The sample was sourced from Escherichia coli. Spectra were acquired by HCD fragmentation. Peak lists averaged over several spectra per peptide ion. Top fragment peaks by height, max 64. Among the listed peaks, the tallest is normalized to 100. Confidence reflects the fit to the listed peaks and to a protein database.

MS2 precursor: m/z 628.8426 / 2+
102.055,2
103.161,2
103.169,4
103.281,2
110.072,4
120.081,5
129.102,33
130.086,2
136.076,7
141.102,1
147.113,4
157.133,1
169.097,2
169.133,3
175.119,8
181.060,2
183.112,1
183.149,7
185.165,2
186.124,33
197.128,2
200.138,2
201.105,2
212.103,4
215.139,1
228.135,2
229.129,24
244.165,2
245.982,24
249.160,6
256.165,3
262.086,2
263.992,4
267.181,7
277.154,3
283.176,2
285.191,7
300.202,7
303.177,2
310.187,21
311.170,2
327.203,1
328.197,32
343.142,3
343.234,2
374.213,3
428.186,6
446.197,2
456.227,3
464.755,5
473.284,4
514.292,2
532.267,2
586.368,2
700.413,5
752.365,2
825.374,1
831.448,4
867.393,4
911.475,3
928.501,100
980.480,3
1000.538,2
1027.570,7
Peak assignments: y1 at 175.119, y2 at 303.177, y3 at 374.213, y4 at 473.284, y5 at 586.368, y6 at 700.413, y7 at 831.448, y8 at 928.501, y8^2 at 464.755, y9 at 1027.570, y9^2 at 514.292, y8-NH3 at 911.475, b2-H2O at 212.103, b3-H2O at 311.170, internal-NIV at 327.203, internal-PMN at 343.142, internal-PMNI at 456.227
Sequence: GK[Carboxy]VPMNIVAQR, 99%
Modified residues: carboxylation on K2 | Molecular formula: C53H93N17O16S | Matched intensity: 35% | Backbone bonds with an ion: 9 of 10 | Organism: Escherichia coli